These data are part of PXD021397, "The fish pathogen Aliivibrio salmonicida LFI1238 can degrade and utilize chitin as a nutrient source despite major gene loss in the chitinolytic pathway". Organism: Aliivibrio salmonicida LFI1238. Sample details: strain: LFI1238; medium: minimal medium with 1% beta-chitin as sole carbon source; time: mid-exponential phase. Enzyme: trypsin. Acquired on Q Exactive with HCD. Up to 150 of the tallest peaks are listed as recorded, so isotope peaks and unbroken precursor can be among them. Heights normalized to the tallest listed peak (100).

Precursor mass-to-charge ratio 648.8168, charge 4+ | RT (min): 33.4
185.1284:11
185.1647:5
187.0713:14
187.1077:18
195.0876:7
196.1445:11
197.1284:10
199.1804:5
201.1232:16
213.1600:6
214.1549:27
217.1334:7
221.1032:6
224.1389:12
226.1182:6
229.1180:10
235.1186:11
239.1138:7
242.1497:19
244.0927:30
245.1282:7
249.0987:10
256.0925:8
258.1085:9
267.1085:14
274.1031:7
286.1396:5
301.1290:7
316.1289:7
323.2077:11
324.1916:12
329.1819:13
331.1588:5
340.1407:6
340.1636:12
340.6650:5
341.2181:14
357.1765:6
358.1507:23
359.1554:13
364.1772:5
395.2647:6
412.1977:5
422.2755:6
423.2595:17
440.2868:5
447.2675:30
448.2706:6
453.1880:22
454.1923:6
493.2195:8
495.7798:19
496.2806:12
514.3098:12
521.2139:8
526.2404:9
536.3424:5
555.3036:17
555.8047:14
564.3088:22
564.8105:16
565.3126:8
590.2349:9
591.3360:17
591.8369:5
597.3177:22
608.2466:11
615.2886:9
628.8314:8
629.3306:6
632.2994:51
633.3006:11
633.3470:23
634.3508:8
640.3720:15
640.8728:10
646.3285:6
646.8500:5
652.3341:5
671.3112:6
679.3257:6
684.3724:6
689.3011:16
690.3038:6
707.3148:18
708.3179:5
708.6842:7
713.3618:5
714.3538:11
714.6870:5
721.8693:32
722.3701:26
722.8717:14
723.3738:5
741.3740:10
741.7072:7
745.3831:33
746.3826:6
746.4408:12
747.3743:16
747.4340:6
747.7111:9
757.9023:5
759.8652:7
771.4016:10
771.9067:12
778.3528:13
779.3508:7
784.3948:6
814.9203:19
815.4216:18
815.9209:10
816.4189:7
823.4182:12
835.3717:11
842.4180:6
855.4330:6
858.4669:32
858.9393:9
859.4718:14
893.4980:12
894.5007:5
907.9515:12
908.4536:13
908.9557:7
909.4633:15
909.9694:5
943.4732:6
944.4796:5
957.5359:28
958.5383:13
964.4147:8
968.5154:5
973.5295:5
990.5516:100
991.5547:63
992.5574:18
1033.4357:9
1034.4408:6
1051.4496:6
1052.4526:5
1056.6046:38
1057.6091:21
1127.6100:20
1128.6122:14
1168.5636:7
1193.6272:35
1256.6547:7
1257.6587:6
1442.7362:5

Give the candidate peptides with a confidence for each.
YGHYSVAGESVWEHPFLWGSKR - 99%

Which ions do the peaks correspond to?
990.55 (y8), 991.55 (y8 M+1), 721.87 (y11++), 447.27 (y4), 722.37 (y11++ M+1), 633.35 (y5), 358.15 (b3), 564.31 (y9++), 453.19 (int. WEH), 1127.61 (y9), 495.78 (y8++), 814.92 (y13++), 815.42 (y13++ M+1), 992.56 (y8 M+2), 707.31 (b6), 555.30 (y9-H2O++), 689.30 (b6-H2O), 564.81 (y9++ M+1), 1128.61 (y9 M+1), 722.87 (y11++ M+2), 555.80 (y9-H2O++ M+1), 778.35 (b7), 908.45 (y15++ M+1), 224.14 (y4++), 496.28 (y8++ M+1), 907.95 (y15++), 771.91 (y12++ M+1), 893.50 (y7), 608.25 (b5), 835.37 (b8), 815.92 (y13++ M+2), 771.40 (y12++), 258.11 (int. AGE), 590.23 (b5-H2O), 1033.44 (b10-H2O), 634.35 (y5 M+1), 521.21 (b4), 256.09 (int. GES-H2O), 964.41 (b9), 565.31 (y9++ M+2), 493.22 (a4), 628.83 (y10++), 274.10 (int. GES), 1256.65 (y10), 816.42 (y13++ M+3), 908.96 (y15++ M+2), 779.35 (b7 M+1), 1034.44 (b10-H2O M+1), 448.27 (y4 M+1), 340.14 (b3-H2O), 1257.66 (y10 M+1), 357.18 (int. VAGE), 1051.45 (b10), 454.19 (int. WEH M+1), 690.30 (b6-H2O M+1), 629.33 (y10++ M+1), 943.47 (y16++), 723.37 (y11++ M+3), 894.50 (y7 M+1), 1442.74 (y11), 1052.45 (b10 M+1), 973.53 (y8-NH3), 708.32 (b6 M+1), 713.36 (y11-NH3++)

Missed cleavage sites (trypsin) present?
The count is 1, after K21.